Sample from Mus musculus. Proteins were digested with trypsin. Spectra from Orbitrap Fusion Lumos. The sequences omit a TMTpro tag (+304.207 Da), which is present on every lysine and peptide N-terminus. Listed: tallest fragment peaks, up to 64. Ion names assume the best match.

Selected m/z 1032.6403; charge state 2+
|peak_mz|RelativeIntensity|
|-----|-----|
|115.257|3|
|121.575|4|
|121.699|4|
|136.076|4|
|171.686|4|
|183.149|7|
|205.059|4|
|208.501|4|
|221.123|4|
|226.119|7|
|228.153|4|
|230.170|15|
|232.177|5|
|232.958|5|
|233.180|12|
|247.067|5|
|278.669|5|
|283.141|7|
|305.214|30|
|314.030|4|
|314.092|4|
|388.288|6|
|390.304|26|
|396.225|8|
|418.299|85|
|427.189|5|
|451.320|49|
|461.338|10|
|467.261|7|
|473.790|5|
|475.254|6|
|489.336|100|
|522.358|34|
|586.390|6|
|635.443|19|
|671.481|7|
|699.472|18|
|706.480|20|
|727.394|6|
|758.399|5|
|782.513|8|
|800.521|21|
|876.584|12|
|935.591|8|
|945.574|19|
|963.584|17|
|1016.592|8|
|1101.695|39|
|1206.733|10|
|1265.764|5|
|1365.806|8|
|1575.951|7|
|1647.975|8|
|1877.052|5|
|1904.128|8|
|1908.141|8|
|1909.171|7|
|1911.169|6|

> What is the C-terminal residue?
Lysine, written K.

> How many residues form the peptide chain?
The peptide is 14 residues long.

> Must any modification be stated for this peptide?
No, none to report.

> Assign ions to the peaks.
m/z 136.08: Y immonium
m/z 226.12: int PQ
m/z 283.14: int PQG
m/z 305.21: intact tag
m/z 390.30: a1+
m/z 396.23: int PQGL
m/z 418.30: b1+
m/z 451.32: y1+
m/z 461.34: a2+
m/z 467.26: int PQGLA
m/z 475.25: int PITY
m/z 489.34: b2+
m/z 522.36: y2+
m/z 586.39: b3+
m/z 635.44: y3+
m/z 671.48: a4+
m/z 699.47: b4+
m/z 706.48: y4+
m/z 782.51: b5-H2O+
m/z 800.52: b5+
m/z 876.58: y6+
m/z 935.59: a6+
m/z 945.57: b6-H2O+
m/z 963.58: b6+
m/z 1101.70: y8+
m/z 1365.81: y10+
m/z 1575.95: y12+

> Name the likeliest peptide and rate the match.
LAPITYPQGLALAK
Posterior probability: 99%

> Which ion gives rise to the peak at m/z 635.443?
m/z 635.443 is labelled y3+, which refers to the last 3 residues (LAK), charge 1+.

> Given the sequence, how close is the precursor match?
m/z calculated: 1032.6393. Resulting error: +1.0 ppm.